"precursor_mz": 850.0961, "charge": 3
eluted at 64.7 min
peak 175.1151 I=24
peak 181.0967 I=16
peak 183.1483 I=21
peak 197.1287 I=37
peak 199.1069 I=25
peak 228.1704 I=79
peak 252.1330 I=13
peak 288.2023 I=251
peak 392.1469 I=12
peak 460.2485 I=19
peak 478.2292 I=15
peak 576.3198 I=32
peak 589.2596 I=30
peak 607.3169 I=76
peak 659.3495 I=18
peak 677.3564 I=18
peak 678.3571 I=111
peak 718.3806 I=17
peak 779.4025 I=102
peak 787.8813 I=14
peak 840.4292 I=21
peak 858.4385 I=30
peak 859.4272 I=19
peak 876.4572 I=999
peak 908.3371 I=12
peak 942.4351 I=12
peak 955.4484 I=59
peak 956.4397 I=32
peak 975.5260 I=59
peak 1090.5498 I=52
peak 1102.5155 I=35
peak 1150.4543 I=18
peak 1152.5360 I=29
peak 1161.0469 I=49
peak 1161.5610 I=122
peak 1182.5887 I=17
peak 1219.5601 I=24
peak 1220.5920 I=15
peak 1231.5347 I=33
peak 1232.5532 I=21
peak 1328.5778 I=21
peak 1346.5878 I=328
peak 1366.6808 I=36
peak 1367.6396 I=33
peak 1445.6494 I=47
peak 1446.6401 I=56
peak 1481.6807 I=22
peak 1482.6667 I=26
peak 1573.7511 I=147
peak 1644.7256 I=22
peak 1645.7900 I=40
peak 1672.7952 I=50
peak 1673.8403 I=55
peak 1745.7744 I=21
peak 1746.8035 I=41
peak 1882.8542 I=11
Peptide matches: {"VKPVIEHTYDFEDVPTAFGDLR": "99%"}
Calculated monoisotopic mass: 2547.2646 Da | Mass error: +0.8 ppm | Backbone bonds with an ion: 14 of 21 | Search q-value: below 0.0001 | Protein match: Enoyl reductase (ER) domain-containing protein (SMACR_05628, A0A8S8ZIR0) | Residues the ladder does not order: V1-K2, P3-E6, F11-E12, G19-D20, L21-R22
Annotated peaks:
internal PT-H2O	181.10
internal PV	197.13
internal PT	199.11
b2+	228.17
y2+	288.20
internal DFE	392.15
y4+	460.25
internal PTAFGD	589.26
y5+	607.32
internal PVIEHT	677.36
y6+	678.36
y7+	779.40
y8-H2O+	858.44
y8-NH3+	859.43
y8+	876.46
y9+	975.53
y10+	1090.55
y20-NH3++	1152.54
y20++	1161.05
y12+	1366.68
y13+	1481.68
b13+	1573.75
y14+	1644.73
b14+	1672.80
y15+	1745.77
y16+	1882.85

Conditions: Species sampled: Sordaria macrospora. Peptides were generated by digestion with trypsin.